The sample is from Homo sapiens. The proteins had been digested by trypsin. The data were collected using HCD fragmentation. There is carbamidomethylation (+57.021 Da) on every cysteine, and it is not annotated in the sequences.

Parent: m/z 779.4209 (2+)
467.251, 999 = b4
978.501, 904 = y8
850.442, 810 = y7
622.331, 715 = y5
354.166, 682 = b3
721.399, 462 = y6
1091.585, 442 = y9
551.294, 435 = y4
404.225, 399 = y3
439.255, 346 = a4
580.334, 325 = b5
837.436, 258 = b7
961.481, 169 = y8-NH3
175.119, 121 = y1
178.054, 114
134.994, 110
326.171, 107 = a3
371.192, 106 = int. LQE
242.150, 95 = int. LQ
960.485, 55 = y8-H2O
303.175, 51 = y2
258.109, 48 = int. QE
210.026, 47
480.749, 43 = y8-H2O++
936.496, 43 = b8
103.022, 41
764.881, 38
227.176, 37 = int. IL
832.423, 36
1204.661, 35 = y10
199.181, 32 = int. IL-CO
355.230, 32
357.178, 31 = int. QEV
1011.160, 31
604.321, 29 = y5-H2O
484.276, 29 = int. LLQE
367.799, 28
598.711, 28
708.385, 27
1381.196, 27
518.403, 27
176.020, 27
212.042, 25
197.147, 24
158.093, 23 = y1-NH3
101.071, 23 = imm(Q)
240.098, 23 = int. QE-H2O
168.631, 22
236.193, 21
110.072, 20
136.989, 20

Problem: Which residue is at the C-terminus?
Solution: R, arginine.

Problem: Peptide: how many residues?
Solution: Residues: 13.

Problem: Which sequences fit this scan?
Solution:
#1 [-17.0265]-QEILLQEVAFTQR [0.99]

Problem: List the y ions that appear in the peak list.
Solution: y1, y2, y3, y4, y5, y6, y7, y8, y9 and y10.